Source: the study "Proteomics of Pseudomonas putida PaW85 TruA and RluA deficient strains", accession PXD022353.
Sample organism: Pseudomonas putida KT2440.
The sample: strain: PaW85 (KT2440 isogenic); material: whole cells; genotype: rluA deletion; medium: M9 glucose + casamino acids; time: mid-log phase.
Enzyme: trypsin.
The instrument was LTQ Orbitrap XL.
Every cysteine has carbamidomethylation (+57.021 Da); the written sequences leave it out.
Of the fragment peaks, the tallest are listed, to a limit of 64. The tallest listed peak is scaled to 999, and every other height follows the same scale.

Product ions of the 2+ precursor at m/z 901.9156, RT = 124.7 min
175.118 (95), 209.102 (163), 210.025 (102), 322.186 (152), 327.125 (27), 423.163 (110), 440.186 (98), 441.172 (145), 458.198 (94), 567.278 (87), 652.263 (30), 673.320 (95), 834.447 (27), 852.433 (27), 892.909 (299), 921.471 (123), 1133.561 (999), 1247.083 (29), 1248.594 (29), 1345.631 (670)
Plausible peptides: {"QAGSNPDPDSGVEQVFR": "fairly confident"}
Monoisotopic mass: 1801.8231 Da
Mass error: -3.6 ppm
Backbone bonds with an ion: 7 of 16
Taxon: Pseudomonas putida
Measured neutral mass: 1801.817 Da
Stretches of unproven order: Q1-N5, P8-D9, G11-V15
Fragment annotation:
- y1, 175.118
- y2, 322.186
- y7, 834.447
- y8, 921.471
- y10, 1133.561
- y10(2+), 567.278
- y11, 1248.594
- y12, 1345.631
- y12(2+), 673.320
- b5, 458.198
- b4-NH3, 327.125
- b5-H2O, 440.186
- b5-NH3, 441.172
- b7-H2O, 652.263
- parent-H2O(2+), 892.909